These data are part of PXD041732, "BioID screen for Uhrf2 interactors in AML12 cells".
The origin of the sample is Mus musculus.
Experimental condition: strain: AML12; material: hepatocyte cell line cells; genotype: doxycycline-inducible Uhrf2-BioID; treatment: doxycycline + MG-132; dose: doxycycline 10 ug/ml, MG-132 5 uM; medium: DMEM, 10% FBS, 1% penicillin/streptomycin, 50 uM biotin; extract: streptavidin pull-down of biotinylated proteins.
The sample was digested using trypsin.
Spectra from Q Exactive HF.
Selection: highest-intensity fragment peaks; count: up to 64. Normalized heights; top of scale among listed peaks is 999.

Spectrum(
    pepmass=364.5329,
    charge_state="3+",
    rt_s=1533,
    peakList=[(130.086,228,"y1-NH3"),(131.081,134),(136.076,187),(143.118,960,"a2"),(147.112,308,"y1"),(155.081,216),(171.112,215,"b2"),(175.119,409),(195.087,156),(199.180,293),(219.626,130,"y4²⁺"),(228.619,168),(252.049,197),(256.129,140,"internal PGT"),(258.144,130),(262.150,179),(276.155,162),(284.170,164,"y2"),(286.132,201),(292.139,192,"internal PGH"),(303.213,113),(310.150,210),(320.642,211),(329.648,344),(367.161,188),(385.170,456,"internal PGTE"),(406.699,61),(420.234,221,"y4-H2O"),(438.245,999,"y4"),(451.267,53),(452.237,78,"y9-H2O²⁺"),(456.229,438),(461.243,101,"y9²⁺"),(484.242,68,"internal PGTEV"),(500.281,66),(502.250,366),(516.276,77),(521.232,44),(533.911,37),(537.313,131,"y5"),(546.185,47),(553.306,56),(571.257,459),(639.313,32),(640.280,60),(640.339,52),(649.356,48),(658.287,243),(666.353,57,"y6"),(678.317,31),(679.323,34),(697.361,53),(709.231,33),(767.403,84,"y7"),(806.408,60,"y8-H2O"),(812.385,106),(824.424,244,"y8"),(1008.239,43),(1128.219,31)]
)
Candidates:
1. AVPGTEVPGHK	0.99
Mods: none | Chemical formula: C48H78N14O15 | Theoretical neutral mass: 1090.5771 Da | Mass error: -0.2 ppm | Protein: Nucleolar protein 8 (Nol8, Q3UHX0) | Position in protein: 129-139 | Protein's organism: Mus musculus | Measured neutral mass: 1090.577 Da